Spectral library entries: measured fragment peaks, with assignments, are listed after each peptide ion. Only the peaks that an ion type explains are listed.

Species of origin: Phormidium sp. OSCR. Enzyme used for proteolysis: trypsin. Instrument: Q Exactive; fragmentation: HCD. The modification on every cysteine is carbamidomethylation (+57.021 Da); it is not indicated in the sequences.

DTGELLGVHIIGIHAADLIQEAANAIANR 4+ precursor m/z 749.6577
217.081 = 13% = b2
229.116 = 3% = int(DL)
230.112 = 8% = int(QE-CO)
240.096 = 14% = int(QE-H2O)
242.149 = 8% = int(IQ)
243.133 = 3% = int(EL)
256.091 = 4% = b3-H2O
257.123 = 12% = int(AAN)
258.107 = 33% = int(QE)
272.133 = 3% = y2-NH3
289.160 = 13% = y2
299.170 = 3% = int(NAI)
300.154 = 9% = int(GEL)
311.132 = 5% = int(QEA-H2O)
329.144 = 7% = int(QEA)
343.167 = 3% = y3-NH3
360.197 = 70% = y3
371.189 = 3% = int(IQE)
395.163 = 3% = int(HAAD)
403.142 = 9% = b4
456.254 = 3% = y4-NH3
473.280 = 80% = y4
516.228 = 12% = b5
520.264 = 7% = y10-H2O²⁺
544.317 = 43% = y5
629.313 = 13% = b6
641.331 = 10% = y6-NH3
658.360 = 100% = y6
686.330 = 4% = b7
712.374 = 10% = y7-NH3
729.395 = 68% = y7
783.407 = 13% = y8-NH3
799.431 = 11% = b16²⁺
800.430 = 37% = y8
841.770 = 7% = b25³⁺
856.948 = 49% = b17²⁺
887.453 = 4% = y17-NH3²⁺
904.476 = 7% = b18-H2O²⁺
912.453 = 10% = y9-NH3
913.488 = 79% = b18²⁺
929.474 = 39% = y9
970.029 = 45% = b19²⁺
1034.060 = 25% = b20²⁺
1040.506 = 7% = y10-NH3
1057.541 = 14% = y10
1098.580 = 16% = b21²⁺
1148.623 = 8% = b11
1318.717 = 7% = b13
1319.731 = 8% = b13 isotope
Confidence: 0.99

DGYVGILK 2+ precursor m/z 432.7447
72.081 = 33% = imm V
84.081 = 10% = imm K-NH3
86.097 = 56% = imm L/I
88.040 = 12% = a1
129.102 = 20% = y1-H2O
130.086 = 11% = y1-NH3
136.076 = 100% = imm Y
143.118 = 8% = int(GI-CO)
145.061 = 11% = a2
147.113 = 20% = y1
157.096 = 1% = int(VG)
171.113 = 5% = int(GI)
173.055 = 7% = b2
193.097 = 5% = int(GY-CO)
221.092 = 3% = int(GY)
235.143 = 5% = int(YV-CO)
242.186 = 4% = y2-H2O
260.197 = 17% = y2
263.139 = 3% = int(YV)
270.181 = 6% = int(VGI)
284.197 = 1% = int(GIL)
320.160 = 3% = int(GYV)
336.117 = 8% = b3
355.269 = 1% = y3-H2O
383.266 = 1% = int(VGIL)
430.302 = 27% = y4
529.370 = 23% = y5
Confidence: 0.98

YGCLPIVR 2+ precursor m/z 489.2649
70.066 = 16% = imm P
72.081 = 39% = imm V
86.097 = 54% = imm L/I
133.043 = 32% = imm C(cam)
136.076 = 100% = imm Y
158.092 = 2% = y1-NH3
175.119 = 22% = y1
183.149 = 4% = int(LP-CO)
193.097 = 10% = a2
211.144 = 5% = int(LP)
218.060 = 4% = int(GC)
221.092 = 13% = b2
242.665 = 1% = y4²⁺
246.127 = 17% = int(CL-CO)
257.161 = 3% = y2-NH3
274.122 = 5% = int(CL)
274.186 = 4% = y2
310.211 = 2% = int(PIV)
353.127 = 7% = a3
381.122 = 39% = b3
387.269 = 2% = y3
467.296 = 6% = y4-NH3
484.324 = 99% = y4
597.407 = 20% = y5
757.439 = 12% = y6
814.461 = 14% = y7
Confidence: 0.99

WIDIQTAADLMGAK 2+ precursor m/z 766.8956
129.066 = 3% = int(GA)
129.102 = 21% = y1-H2O
130.086 = 7% = y1-NH3
147.113 = 13% = y1
159.078 = 3% = int(AD-CO)
159.092 = 41% = imm W
173.092 = 4% = int(TA)
187.071 = 4% = int(AD)
201.123 = 21% = y2-NH3
229.118 = 15% = int(ID)
242.150 = 7% = int(IQ)
272.176 = 100% = a2
275.171 = 9% = y3
300.173 = 19% = b2
406.212 = 9% = y4
415.198 = 43% = b3
519.298 = 16% = y5
634.324 = 4% = y6
776.393 = 12% = y8
877.445 = 33% = y9
987.485 = 7% = y10-H2O
988.475 = 16% = y10-NH3
1005.500 = 24% = y10
1118.584 = 14% = y11
1233.616 = 47% = y12
Confidence: 0.99

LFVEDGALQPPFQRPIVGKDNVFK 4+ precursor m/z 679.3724
197.128 = 4% = y3²⁺
201.123 = 12% = int(VE-CO)
213.159 = 2% = int(IV)
219.149 = 7% = int(FV-CO)
226.119 = 2% = int(QP)
229.117 = 10% = int(VE)
233.165 = 52% = a2
242.149 = 15% = int(LQ)
244.092 = 14% = int(DGA)
247.143 = 2% = int(FV)
254.149 = 5% = y4²⁺
261.159 = 40% = b2
294.180 = 8% = y2
313.187 = 2% = int(ALQ)
344.145 = 7% = int(VED)
357.176 = 7% = int(DGAL)
360.229 = 5% = b3
370.208 = 4% = int(GALQ)
373.135 = 6% = int(EDGA)
507.294 = 8% = y4
581.331 = 19% = y15³⁺
604.302 = 2% = b5
622.322 = 2% = y5
704.363 = 4% = a7
714.344 = 2% = b7-H2O
732.356 = 11% = b7
807.441 = 7% = y7
822.964 = 18% = y14²⁺
862.477 = 6% = y15-H2O²⁺
862.980 = 10% = y15-NH3²⁺
871.490 = 100% = y15²⁺
926.520 = 3% = y16-H2O²⁺
927.007 = 13% = y16-NH3²⁺
935.523 = 8% = y16²⁺
992.063 = 5% = y17²⁺
992.570 = 8% = y17²⁺ isotope
1113.611 = 3% = y20²⁺
Confidence: 0.99

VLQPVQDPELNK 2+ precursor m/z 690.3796
101.071 = 85% = imm Q
102.055 = 3% = imm E
129.102 = 19% = y1-H2O
130.087 = 9% = y1-NH3
147.112 = 14% = y1
185.165 = 61% = a2
213.159 = 48% = b2
261.155 = 12% = y2
325.187 = 10% = int(QPV)
340.185 = 2% = int(PEL)
341.217 = 22% = b3
357.175 = 3% = int(ELN)
374.239 = 7% = y3
440.212 = 14% = int(PVQD)
454.227 = 3% = int(PELN)
455.212 = 2% = int(DPEL)
520.276 = 15% = y9²⁺
575.297 = 31% = y10-H2O²⁺
582.325 = 2% = y5-H2O
600.334 = 64% = y5
666.312 = 5% = int(PVQDPE)
715.362 = 16% = y6
826.390 = 8% = y7-NH3
843.416 = 12% = y7
942.495 = 15% = y8
1022.516 = 2% = y9-NH3
1039.540 = 100% = y9
1150.561 = 8% = y10-NH3
Confidence: 0.99